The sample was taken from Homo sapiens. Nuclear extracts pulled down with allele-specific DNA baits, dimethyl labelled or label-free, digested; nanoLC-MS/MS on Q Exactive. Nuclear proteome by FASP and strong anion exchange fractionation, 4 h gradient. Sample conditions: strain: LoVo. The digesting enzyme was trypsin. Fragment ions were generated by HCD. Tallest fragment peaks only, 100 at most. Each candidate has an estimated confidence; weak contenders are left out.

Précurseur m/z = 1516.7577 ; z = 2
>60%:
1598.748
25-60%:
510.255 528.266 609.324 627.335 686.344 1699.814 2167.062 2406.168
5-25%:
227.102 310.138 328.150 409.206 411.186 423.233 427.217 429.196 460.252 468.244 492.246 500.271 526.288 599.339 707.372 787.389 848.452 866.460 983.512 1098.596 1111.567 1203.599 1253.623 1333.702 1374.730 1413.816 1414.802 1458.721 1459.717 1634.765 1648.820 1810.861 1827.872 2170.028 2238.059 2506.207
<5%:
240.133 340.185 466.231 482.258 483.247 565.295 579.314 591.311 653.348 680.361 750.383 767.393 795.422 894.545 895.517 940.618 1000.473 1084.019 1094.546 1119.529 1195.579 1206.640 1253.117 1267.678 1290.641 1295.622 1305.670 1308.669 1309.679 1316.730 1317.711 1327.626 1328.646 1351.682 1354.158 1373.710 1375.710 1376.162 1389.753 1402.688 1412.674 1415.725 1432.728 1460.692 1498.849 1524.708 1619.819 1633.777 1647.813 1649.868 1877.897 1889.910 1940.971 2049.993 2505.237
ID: TPETVVPAAPELQPSTSTDQPVTPEPTSR
ID confidence: 99%
Lower-ranked matches: -
Elemental formula: C130H210N34O49 | Calculated monoisotopic mass: 3031.4986 Da | From protein: Mediator of DNA damage checkpoint protein 1 (MDC1, Q14676) | Residues: 1526-1554
Fragment annotation: 227.10 internal PE, 240.13 internal PAA, 310.14 b3-H2O+, 328.15 b3+, 340.19 internal PEL, 411.19 b4-H2O+, 427.22 internal PETV, 429.20 b4+, 460.25 y4+, 466.23 internal PAAPE, 468.24 internal PELQ, 500.27 a5+, 510.26 b5-H2O+, 526.29 internal PETVV, 528.27 b5+, 565.30 internal PELQP, 579.31 internal PAAPEL, 599.34 a6+, 609.32 b6-H2O+, 627.34 b6+, 686.34 y6+, 787.39 y7+, 795.42 b8+, 848.45 b9-H2O+, 866.46 b9+, 983.51 y9+, 1084.02 y20++, 1094.55 y10-NH3+, 1111.57 y10+, 1119.53 y21++, 1203.60 y23++, 1253.12 y24++, 1327.63 y12+, 1333.70 b13+, 1699.81 y16+, 1810.86 y17-NH3+, 1827.87 y17+, 1940.97 y18+, 2049.99 b20+, 2167.06 y20+, 2238.06 y21+, 2406.17 y23+, 2505.24 y24+